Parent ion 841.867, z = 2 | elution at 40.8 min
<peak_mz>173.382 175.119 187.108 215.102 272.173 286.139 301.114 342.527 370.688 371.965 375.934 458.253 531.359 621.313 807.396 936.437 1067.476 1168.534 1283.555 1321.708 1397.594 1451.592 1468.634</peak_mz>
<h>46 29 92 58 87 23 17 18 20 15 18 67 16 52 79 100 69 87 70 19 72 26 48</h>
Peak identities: [(175.12, "y_1"), (272.17, "y_2"), (458.25, "y_3"), (621.31, "y_4"), (807.40, "y_5"), (936.44, "y_6"), (1067.48, "y_7"), (1168.53, "y_8"), (1283.56, "y_9"), (1397.59, "y_10"), (1468.63, "y_11"), (215.10, "b_2"), (286.14, "b_3"), (1451.59, "y_11-NH3"), (187.11, "a_2"), (301.11, "int. AND")]
Best match: DVANDTMEWYWPR
Confidence in the match: very high
Alternative assignments: nothing close
PTMs: none | Elemental formula: C76H103N19O23S | Calculated monoisotopic mass: 1681.7195 Da | Bonds covered: 11 of 12 | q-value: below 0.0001 | Protein match: Acetolactate synthase (ilvB1, A0A0D8FW45) | Taxon: Ferrimicrobium acidiphilum | Residues whose order the peaks leave open: D1-V2

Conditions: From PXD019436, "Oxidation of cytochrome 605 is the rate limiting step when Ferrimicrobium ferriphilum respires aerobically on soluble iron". The sample was prepared from Ferrimicrobium acidiphilum DSM 19497. Sample details: strain: DSM 19497; material: cells. Cleavage enzyme: trypsin. The mass spectrometer used was Orbitrap Fusion, with HCD as the fragmentation method.